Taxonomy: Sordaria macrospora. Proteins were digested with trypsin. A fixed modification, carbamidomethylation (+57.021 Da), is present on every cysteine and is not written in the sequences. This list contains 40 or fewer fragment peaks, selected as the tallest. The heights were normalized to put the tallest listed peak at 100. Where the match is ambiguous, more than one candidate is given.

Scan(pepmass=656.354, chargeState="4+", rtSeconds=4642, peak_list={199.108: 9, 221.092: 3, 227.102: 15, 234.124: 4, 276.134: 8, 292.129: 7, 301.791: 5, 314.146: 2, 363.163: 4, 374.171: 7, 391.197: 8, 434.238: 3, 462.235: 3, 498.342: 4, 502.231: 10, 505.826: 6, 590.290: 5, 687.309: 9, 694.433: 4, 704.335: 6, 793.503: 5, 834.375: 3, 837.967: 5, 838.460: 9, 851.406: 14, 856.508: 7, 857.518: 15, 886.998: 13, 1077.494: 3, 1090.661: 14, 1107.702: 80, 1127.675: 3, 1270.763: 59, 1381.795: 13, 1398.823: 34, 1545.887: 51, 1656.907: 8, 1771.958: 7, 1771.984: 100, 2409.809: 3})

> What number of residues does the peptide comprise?
Its length is 23 residues.

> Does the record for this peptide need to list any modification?
No, none.

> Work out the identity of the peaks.
| m/z | ion |
|---|---|
| 498.342 | y4 |
| 505.826 | y9++ |
| 1107.702 | y10 |
| 1270.763 | y11 |
| 1398.823 | y12 |
| 1545.887 | y13 |
| 837.967 | y14++ |
| 1771.984 | y15 |
| 391.197 | b4 |
| 462.235 | b5 |
| 590.290 | b6 |
| 704.335 | b7 |
| 851.406 | b8 |
| 1077.494 | b10 |
| 694.433 | y6-NH3 |
| 793.503 | y7-NH3 |
| 1090.661 | y10-NH3 |
| 1381.795 | y12-NH3 |
| 1656.907 | y14-H2O |
| 687.309 | b7-NH3 |
| 834.375 | b8-NH3 |
| 434.238 | a5 |
| 199.108 | PE-CO internal |
| 221.092 | GY internal |
| 227.102 | PE internal |
| 276.134 | FQ internal |
| 292.129 | QY internal |
| 314.146 | AQN internal |
| 374.171 | FPE internal |
| 502.231 | PEFQ internal |

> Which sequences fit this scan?
VGYAAQNFPEFQYPSIVGRPILR [99%]

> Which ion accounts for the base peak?
At m/z 1771.984: y15, corresponding to the last 15 residues (PEFQYPSIVGRPILR), charge 1+.

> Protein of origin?
Actin-related protein 2 (SMACR_06923, A0A8S8ZVW7), residues 19 to 41.

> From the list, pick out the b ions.
b4, b5, b6, b7, b8 and b10.

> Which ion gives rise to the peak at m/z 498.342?
m/z 498.342 corresponds to y4, i.e. the last 4 residues (PILR), charge 1+.